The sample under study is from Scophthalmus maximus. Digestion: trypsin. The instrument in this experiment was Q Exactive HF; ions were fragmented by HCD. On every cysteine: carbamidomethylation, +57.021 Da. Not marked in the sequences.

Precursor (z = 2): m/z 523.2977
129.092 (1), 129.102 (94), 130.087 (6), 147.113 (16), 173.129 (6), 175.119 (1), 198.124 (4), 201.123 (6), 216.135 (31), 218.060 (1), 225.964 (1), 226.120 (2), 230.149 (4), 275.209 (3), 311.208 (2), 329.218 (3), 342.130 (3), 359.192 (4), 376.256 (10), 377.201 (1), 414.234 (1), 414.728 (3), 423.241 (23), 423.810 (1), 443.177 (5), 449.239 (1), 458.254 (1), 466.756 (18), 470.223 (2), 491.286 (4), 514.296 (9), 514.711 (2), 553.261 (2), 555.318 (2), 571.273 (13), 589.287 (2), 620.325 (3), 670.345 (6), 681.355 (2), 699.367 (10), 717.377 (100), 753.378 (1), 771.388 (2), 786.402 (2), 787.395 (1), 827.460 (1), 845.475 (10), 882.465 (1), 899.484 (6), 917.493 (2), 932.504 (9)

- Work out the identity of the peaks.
  129.102: y1-H2O | 130.087: y1-NH3 | 147.113: y1 | 173.129: a2 | 198.124: int SK-H2O | 201.123: b2 | 216.135: int SK | 230.149: int TK | 275.209: y2 | 311.208: b3-H2O | 329.218: b3 | 342.130: int PED | 359.192: y6(2+) | 376.256: y3 | 414.234: y7-H2O(2+) | 414.728: y7-NH3(2+) | 423.241: y7(2+) | 443.177: int PEDT | 466.756: y8(2+) | 470.223: int KPED | 491.286: y4 | 514.296: prec-H2O(2+) | 555.318: b5 | 571.273: int PEDTK | 620.325: y5 | 670.345: b6 | 699.367: y6-H2O | 717.377: y6 | 753.378: b7-H2O | 771.388: b7 | 827.460: y7-H2O | 845.475: y7 | 882.465: b8-NH3 | 899.484: b8 | 932.504: y8

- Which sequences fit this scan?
  1. LSKPEDTKK | firm

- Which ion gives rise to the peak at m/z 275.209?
  Peak m/z 275.209 -> y2: the last 2 residues (KK), charge 1+.

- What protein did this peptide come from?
  H1.0 linker histone (LOC118287506, A0A2U9CLR0), residues 93 to 101.

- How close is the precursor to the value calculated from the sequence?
  Taking 523.2980 as the calculated m/z, the error equals -0.6 ppm.

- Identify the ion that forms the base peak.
  m/z 717.377 = y6; the last 6 residues (PEDTKK), charge 1+.